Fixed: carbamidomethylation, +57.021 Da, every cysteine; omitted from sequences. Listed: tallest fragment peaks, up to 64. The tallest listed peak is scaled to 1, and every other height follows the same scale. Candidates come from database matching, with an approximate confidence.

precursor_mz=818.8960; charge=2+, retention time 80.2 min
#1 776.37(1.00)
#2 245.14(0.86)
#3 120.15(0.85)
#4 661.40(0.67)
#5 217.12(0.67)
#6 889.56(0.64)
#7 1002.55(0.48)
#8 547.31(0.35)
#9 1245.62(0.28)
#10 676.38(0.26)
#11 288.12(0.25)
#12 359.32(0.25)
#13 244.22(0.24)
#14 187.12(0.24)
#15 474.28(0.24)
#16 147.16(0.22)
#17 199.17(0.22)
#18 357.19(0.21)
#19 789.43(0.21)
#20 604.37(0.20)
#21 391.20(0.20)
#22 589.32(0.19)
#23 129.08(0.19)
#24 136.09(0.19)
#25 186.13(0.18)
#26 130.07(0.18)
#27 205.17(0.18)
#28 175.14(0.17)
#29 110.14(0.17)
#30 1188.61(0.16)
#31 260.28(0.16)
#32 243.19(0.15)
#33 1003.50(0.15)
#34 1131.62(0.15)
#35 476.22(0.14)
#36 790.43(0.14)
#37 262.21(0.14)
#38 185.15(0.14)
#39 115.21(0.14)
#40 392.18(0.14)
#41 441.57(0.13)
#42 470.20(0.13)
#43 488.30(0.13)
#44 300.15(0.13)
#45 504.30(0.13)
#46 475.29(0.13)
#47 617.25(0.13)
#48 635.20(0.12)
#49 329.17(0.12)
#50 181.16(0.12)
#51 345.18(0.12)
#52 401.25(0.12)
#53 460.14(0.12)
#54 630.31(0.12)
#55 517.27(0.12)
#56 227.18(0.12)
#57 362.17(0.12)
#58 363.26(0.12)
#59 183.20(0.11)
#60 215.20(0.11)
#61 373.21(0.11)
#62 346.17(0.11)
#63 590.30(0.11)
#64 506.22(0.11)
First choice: DEFGGELIDGGPW(+3.99)LK
Confidence in the match: 90%
Alternatives: none
Mods: oxidation to kynurenine on W13 | Molecular formula: C74H109N17O25 | Monoisotopic mass: 1635.7781 Da | Precursor mass error: -0.4 ppm | Bond coverage: 12 of 14 | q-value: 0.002 | Stretches of unproven order: D1-E2, P12-W13
Fragment assignments: y7 776.37, b2 245.14, imm F 120.15, y6 661.40, a2 217.12, y8 889.56, y9 1002.55, y4 547.31, y12 1245.62, y1 147.16, y5 604.37, y1-H2O 129.08, y11 1188.61, y2 260.28, y2-NH3 243.19, y9 iso1 1003.50, y10 1131.62, b3 392.18, b6-H2O 617.25, b6 635.20, b2-H2O 227.18, b5 506.22

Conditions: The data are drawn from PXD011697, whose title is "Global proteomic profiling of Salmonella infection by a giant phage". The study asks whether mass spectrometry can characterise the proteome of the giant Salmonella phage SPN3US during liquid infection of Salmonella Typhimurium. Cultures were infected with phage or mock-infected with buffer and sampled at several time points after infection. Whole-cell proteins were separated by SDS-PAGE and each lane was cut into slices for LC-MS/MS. Experimental condition: organism: Salmonella enterica serovar Typhimurium; material: cells; medium: M9CA medium with glucose. Proteins were cut into peptides with trypsin. Acquisition was done on Orbitrap Fusion Lumos. The fragment scans are low resolution (about ±0.5 m/z).